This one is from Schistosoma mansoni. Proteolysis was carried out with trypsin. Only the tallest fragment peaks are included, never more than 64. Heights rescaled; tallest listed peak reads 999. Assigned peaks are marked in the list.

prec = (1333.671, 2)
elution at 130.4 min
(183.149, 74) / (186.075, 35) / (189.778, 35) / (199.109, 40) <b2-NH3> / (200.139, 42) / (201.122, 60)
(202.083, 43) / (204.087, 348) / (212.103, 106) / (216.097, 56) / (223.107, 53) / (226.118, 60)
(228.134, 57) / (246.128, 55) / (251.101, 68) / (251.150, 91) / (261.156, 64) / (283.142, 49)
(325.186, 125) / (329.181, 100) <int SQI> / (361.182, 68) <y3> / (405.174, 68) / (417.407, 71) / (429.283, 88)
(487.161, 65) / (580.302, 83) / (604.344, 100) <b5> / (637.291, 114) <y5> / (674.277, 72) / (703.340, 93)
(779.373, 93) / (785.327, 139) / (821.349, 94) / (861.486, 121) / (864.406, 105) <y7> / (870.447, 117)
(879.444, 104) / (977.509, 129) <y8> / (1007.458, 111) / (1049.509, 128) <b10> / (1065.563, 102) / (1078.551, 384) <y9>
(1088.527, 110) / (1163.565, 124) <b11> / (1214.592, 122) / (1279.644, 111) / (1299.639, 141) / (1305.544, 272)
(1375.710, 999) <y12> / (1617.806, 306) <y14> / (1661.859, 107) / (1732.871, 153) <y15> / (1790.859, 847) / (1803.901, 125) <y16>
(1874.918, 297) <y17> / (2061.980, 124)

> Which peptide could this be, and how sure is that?
KSQIFSTAADNQPTVTIQVFEGER (confident)

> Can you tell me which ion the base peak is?
m/z 1375.710: y12, the last 12 residues (PTVTIQVFEGER), charge 1+.